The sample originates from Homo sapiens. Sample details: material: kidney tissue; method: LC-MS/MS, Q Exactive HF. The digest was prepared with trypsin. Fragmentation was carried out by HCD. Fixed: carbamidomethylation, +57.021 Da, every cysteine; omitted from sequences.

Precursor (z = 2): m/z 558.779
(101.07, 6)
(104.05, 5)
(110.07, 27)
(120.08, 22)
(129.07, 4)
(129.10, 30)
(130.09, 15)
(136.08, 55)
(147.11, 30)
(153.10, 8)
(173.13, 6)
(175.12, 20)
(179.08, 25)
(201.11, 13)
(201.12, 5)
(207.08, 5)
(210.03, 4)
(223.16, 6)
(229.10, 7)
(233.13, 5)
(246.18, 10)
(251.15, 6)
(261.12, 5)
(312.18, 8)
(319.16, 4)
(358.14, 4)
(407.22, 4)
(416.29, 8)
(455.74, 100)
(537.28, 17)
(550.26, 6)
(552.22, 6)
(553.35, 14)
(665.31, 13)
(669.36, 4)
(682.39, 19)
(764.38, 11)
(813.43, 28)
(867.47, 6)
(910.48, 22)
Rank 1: [+43.0058]-YPMEHGIVK
Certainty: 99%
Modifications: carbamylation on the N-terminus | Chemical formula: C50H77N13O14S | Calculated mass: 1115.5434 Da | Taxon: Homo sapiens | Precursor neutral mass: 1115.543 Da | Stretches of unproven order: G6-I7
Identified fragments:
- immonium M, 104.05
- immonium H, 110.07
- y1-H2O, 129.10
- y1-NH3, 130.09
- immonium Y, 136.08
- y1, 147.11
- a1, 179.08
- int. PM-CO, 201.11
- b1, 207.08
- int. PM, 229.10
- y2, 246.18
- int. PME, 358.14
- y7²⁺, 407.22
- y4, 416.29
- y8²⁺, 455.74
- precursor-NH3²⁺, 550.26
- int. PMEHG, 552.22
- y5, 553.35
- int. PMEHGI, 665.31
- y6, 682.39
- y7, 813.43
- y8, 910.48